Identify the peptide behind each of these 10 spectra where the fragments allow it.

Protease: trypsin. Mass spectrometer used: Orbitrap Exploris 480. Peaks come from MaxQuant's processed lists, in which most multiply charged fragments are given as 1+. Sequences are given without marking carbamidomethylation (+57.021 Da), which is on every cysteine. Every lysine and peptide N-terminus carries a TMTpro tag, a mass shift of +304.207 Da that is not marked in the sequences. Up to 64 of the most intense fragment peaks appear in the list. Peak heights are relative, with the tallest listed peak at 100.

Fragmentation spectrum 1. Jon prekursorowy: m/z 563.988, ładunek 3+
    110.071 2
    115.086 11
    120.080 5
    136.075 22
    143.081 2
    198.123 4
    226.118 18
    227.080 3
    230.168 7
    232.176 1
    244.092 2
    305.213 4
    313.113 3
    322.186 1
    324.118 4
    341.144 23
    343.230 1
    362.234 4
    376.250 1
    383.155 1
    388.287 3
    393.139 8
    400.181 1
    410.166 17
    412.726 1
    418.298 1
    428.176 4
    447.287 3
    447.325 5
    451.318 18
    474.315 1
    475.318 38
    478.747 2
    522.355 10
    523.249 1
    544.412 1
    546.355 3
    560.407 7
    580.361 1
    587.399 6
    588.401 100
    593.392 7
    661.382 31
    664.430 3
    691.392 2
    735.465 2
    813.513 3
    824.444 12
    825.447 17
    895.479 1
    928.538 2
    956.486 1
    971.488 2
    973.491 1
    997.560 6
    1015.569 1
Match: AAVDYMAAAAK, near certain
Chemical formula: C63[13C]14H126N14[15N]4O21S; Share of listed intensity explained: 26%
Peak assignments: 136.075 immonium Y; 305.213 tag ion; 376.250 b1; 447.287 b2; 451.318 y1; 522.355 y2; 546.355 b3; 593.392 y3; 661.382 b4; 664.430 y4; 735.465 y5; 824.444 b5

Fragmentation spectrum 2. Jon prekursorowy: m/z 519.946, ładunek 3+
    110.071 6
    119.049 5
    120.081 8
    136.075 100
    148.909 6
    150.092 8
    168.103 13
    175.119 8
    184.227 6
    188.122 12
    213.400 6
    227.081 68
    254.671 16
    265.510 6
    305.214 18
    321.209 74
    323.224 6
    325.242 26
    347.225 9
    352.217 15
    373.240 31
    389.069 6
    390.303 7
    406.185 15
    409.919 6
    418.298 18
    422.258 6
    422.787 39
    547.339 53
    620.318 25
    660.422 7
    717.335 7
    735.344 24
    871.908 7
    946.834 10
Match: IELYDTICAR, very likely
Chemical formula: C62[13C]7H113N15[15N]2O21S; Share of listed intensity explained: 41%
Peak assignments: 136.075 immonium Y; 175.119 y1; 305.214 tag ion; 390.303 a1; 406.185 y3; 418.298 b1; 547.339 b2; 620.318 y5; 660.422 b3; 717.335 y6-H2O; 735.344 y6

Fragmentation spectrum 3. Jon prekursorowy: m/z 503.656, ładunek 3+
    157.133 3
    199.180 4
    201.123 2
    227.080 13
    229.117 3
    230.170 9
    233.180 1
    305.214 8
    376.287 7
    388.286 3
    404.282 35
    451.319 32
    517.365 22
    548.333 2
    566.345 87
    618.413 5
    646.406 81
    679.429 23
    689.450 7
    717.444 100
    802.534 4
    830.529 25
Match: VLEALIDK, near certain
Chemical formula: C57[13C]14H123N11[15N]4O19; Share of listed intensity explained: 93%
Peak assignments: 201.123 internal-ID-CO; 229.117 internal-ID; 305.214 tag ion; 376.287 a1; 404.282 b1; 451.319 y1; 517.365 b2; 548.333 y2-H2O; 566.345 y2; 618.413 a3; 646.406 b3; 679.429 y3; 689.450 a4; 717.444 b4; 802.534 a5; 830.529 b5

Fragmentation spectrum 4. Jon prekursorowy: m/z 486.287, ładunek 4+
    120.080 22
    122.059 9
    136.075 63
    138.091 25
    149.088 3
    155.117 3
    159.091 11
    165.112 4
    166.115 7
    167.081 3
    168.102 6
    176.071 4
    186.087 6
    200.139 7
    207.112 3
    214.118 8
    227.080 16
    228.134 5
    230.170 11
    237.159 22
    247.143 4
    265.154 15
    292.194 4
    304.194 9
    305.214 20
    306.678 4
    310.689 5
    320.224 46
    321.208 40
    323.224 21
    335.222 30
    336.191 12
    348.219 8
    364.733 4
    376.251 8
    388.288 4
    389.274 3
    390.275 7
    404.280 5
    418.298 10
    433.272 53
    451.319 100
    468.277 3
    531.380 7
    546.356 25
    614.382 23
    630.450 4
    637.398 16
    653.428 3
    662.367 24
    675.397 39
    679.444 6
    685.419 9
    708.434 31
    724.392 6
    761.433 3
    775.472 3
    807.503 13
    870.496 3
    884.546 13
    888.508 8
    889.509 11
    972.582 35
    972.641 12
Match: QIEVNIAGQAYK, near certain
Chemical formula: C75[13C]14H146N18[15N]4O25; Share of listed intensity explained: 36%
Peak assignments: 136.075 immonium Y; 305.214 tag ion; 433.272 b1; 451.319 y1; 546.356 b2; 614.382 y2; 675.397 b3; 685.419 y3; 870.496 y5; 888.508 b5

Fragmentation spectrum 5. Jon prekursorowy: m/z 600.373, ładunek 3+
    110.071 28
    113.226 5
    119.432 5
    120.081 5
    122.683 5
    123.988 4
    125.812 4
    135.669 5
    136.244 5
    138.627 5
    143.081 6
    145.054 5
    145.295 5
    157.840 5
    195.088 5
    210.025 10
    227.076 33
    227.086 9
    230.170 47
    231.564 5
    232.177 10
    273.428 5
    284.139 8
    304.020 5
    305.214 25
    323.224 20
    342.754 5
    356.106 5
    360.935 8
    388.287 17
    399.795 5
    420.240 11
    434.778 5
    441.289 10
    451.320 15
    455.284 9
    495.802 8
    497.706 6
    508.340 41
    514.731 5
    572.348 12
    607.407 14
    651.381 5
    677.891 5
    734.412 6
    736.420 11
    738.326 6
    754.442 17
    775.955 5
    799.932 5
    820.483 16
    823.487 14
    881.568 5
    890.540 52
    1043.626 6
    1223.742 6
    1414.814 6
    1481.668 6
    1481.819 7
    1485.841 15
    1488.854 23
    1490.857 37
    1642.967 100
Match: DGKPWVGK, likely
Peak assignments: 305.214 tag ion; 420.240 b1; 451.320 y1; 455.284 b3 2+; 508.340 y2; 607.407 y3; 881.568 a3; 890.540 y5

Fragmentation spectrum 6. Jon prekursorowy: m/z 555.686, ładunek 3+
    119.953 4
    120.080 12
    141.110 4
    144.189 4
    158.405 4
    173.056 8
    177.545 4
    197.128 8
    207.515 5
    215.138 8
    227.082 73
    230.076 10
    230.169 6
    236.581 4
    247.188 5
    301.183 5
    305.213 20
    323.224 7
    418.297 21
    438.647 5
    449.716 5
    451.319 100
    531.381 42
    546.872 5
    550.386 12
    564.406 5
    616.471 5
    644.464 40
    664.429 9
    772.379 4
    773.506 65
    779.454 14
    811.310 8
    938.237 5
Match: ILLEIDGGVK, near certain
Chemical formula: C64[13C]14H135N13[15N]4O21; Share of listed intensity explained: 64%
Peak assignments: 173.056 internal-DG; 230.076 internal-DGG; 305.213 tag ion; 418.297 b1; 451.319 y1; 531.381 b2; 550.386 y2; 616.471 a3; 644.464 b3; 664.429 y4; 773.506 b4; 779.454 y5

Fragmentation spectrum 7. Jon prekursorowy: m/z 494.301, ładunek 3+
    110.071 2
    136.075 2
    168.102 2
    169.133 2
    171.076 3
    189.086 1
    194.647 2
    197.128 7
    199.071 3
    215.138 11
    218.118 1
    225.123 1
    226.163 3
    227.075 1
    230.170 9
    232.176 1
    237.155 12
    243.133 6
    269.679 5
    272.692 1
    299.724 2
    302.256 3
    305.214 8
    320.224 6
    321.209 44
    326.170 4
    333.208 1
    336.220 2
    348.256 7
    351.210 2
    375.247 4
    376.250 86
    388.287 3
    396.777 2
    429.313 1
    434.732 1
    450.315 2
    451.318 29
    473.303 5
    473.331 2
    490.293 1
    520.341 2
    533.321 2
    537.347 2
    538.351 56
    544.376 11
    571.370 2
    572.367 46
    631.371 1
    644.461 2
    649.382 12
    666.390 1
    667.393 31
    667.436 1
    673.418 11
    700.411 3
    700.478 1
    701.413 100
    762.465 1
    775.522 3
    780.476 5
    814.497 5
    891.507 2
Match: APVEIESK, near certain
Chemical formula: C54[13C]14H115N11[15N]4O20; Share of listed intensity explained: 77%
Peak assignments: 169.133 internal-PV-CO; 197.128 internal-PV; 215.138 internal-EI-CO; 225.123 internal-EI-H2O; 226.163 y1 2+; 243.133 internal-EI; 269.679 y2 2+; 305.214 tag ion; 326.170 internal-PVE; 348.256 a1; 376.250 b1; 451.318 y1; 473.303 b2; 520.341 y2-H2O; 538.351 y2; 544.376 a3; 572.367 b3; 649.382 y3-H2O; 667.393 y3; 673.418 a4; 701.413 b4; 762.465 y4-H2O; 780.476 y4; 814.497 b5; 891.507 y5-H2O

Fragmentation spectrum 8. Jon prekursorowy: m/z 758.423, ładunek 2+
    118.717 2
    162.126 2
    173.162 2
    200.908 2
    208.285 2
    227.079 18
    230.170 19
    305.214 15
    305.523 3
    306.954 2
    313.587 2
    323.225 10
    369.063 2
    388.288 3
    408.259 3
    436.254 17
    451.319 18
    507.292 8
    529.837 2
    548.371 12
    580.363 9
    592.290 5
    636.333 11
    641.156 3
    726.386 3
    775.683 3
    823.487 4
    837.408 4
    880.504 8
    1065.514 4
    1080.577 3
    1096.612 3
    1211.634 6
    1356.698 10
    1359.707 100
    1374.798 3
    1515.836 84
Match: MAEGGSVEK, very likely
Chemical formula: C52[13C]14H112N12[15N]4O21S; Share of listed intensity explained: 46%
Peak assignments: 305.214 tag ion; 408.259 a1; 436.254 b1; 451.319 y1; 507.292 b2; 580.363 y2; 636.333 b3; 823.487 y5; 837.408 b6; 880.504 y6; 1065.514 b8; 1080.577 y8; 1515.836 precursor

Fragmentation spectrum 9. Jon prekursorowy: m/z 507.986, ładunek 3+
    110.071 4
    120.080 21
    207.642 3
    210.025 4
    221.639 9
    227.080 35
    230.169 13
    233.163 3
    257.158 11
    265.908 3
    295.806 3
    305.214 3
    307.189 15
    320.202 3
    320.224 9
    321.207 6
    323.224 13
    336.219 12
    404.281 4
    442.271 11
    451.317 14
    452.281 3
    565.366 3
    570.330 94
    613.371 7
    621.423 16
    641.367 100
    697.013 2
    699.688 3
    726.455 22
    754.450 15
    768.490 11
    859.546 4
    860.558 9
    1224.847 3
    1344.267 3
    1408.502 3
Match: HAGAIFLGK, very likely
Chemical formula: C59[13C]14H118N14[15N]4O16; Share of listed intensity explained: 68%
Peak assignments: 110.071 immonium H; 120.080 immonium F; 221.639 b1 2+; 257.158 b2 2+; 305.214 tag ion; 442.271 b1; 451.317 y1; 570.330 b3; 613.371 a4; 621.423 y3; 641.367 b4; 726.455 a5; 754.450 b5; 768.490 y4

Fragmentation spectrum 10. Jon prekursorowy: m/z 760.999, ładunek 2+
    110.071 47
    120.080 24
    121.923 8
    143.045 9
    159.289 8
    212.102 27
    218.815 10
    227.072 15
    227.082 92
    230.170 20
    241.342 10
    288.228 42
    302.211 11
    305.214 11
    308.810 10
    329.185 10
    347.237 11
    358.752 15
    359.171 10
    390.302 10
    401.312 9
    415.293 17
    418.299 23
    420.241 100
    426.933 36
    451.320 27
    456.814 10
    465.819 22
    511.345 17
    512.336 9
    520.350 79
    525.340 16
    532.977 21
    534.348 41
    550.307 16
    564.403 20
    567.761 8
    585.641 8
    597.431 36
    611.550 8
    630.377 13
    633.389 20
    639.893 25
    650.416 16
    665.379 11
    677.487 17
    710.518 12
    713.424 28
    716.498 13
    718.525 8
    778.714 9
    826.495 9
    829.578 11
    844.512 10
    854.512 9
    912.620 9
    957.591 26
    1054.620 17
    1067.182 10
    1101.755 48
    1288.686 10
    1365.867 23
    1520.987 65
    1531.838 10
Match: DPLTLIIK, likely
Peak assignments: 305.214 tag ion; 420.241 b1; 451.320 y1; 564.403 y2; 630.377 b3; 677.487 y3; 826.495 b5-H2O; 844.512 b5; 957.591 b6; 1101.755 y7; 1520.987 precursor